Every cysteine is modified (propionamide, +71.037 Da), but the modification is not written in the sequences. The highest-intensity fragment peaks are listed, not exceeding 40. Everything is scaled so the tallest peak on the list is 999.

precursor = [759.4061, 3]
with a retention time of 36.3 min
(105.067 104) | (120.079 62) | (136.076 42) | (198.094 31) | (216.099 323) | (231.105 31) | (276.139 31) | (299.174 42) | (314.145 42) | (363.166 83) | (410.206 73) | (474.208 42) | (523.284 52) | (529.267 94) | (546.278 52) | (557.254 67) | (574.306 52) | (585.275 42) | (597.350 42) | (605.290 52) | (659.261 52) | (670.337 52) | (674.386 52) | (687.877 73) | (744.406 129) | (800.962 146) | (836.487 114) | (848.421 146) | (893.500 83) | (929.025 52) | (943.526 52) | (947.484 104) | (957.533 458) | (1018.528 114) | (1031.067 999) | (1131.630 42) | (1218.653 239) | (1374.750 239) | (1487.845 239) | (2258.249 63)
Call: SQFGANAILGVSLAVCKAGAAEK
Chance of being right: 0.99
Modified residues: only the fixed ones
Monoisotopic mass: 2275.1995 Da
Mass error: -1.3 ppm
Explained intensity: 83%
Measured neutral mass: 2275.196 Da
Ions assigned: 120.08 imm F; 216.10 b2+; 299.17 int NAI; 314.15 int GANA; 363.17 b3+; 474.21 b5-NH3+; 529.27 y6-NH3+; 546.28 y6+; 674.39 y7+; 687.88 y14++; 744.41 y15++; 800.96 y16++; 836.49 y17++; 848.42 y8+; 893.50 y18++; 929.03 y19++; 947.48 y9+; 957.53 y20++; 1018.53 y10+; 1031.07 y21++; 1131.63 y11+; 1218.65 y12+; 1374.75 y14+; 1487.85 y15+

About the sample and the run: Sampled organism(s): Dicentrarchus labrax. Conditions of this sample: run type: pooled QC. Enzyme: trypsin. MS/MS acquired on TripleTOF 5600.